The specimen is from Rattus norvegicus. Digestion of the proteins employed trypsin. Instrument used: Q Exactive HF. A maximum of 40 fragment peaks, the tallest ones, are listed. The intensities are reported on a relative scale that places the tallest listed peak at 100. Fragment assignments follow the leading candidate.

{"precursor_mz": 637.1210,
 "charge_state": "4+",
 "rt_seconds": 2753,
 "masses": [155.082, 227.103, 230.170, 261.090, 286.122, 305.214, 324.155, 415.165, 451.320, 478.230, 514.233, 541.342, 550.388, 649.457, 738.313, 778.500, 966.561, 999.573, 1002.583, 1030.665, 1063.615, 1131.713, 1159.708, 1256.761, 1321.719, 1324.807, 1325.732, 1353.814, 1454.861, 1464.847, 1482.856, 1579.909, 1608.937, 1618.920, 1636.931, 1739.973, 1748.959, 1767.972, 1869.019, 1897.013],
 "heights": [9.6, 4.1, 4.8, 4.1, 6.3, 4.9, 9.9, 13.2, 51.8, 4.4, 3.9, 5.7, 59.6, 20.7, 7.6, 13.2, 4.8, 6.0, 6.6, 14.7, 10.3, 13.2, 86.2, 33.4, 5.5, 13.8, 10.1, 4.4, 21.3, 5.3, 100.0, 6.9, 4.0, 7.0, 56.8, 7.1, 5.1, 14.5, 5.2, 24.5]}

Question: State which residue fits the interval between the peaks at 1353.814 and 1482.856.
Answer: The interval measures 129.042 and matches glutamate (E), residue mass 129.043.

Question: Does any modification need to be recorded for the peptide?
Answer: Yes, report a TMTpro tag on the N-terminus, a TMTpro tag on K4 and a TMTpro tag on K15.

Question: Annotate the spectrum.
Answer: y1 451.320, y2 550.388, y3 649.457, y4 778.500, y6 966.561, y7 1063.615, b2 541.342, b4 1030.665, b5 1159.708, b6 1256.761, b7 1353.814, b8 1482.856, b9 1579.909, b10 1636.931, b11 1767.972, b12 1897.013, b8-H2O 1464.847, b10-H2O 1618.920, a5 1131.713, a8 1454.861, a10 1608.937, a11 1739.973, a12 1869.019, internal-PG 155.082, internal-EP 227.103, internal-ME 261.090, internal-PGM 286.122, internal-EPP 324.155, internal-EPGM 415.165, internal-PPEPG 478.230, internal-PGMEV 514.233, tag ion 305.214

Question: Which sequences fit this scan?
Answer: {"(+304.21)-HVGK(+304.21)EPPEPGMEVVK(+304.21)": "confident, 99%"}